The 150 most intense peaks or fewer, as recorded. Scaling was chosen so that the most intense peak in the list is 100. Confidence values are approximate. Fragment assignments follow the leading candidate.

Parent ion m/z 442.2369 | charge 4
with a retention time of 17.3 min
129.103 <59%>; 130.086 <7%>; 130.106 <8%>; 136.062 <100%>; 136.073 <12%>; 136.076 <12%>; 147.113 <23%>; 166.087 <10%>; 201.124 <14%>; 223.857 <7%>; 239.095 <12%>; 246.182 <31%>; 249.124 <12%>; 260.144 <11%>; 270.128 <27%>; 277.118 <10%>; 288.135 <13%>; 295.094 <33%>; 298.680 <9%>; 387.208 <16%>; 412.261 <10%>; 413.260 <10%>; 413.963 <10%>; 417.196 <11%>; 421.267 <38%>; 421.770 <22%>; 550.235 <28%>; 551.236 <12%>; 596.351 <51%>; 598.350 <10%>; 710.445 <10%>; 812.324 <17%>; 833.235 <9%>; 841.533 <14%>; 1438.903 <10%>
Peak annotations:
| m/z | ion |
|---|---|
| 147.113 | y1 +K |
| 246.182 | y2 +V |
| 288.135 | b2 +[Formyl]-MK |
| 550.235 | b4 +FD |
| 812.324 | b6 +FD |
| 129.103 | y1-H2O |
| 130.086 | y1-NH3 |
| 270.128 | b2-H2O |
| 136.062 | b2-NH3^2+ |
| 417.196 | b3-H2O |
| 260.144 | a2 |
| 130.106 | y1-H2O M+1 |
| 551.236 | b4 M+1 |
Putative peptide: [Formyl]-MKFDFDVLPVGKDVK
Certainty: 40%
Could also be: other (60%)
Precursor neutral mass: 1764.918 Da

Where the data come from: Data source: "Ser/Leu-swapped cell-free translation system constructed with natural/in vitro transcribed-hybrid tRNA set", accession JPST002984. Peptides translated from model mRNAs (M2/M3 with CU(U/C) or UC(U/C) codons) in an E. coli reconstituted cell-free translation system were analysed by LC-MS to assess amino acid misincorporation under a Ser/Leu-swapped genetic code. Experimental condition: organism: none (cell-free translation system, Escherichia coli components); material: cell-free translation products (peptides). Proteolysis was carried out with trypsin. Peptides were fragmented with HCD and the spectra were recorded on Q Exactive.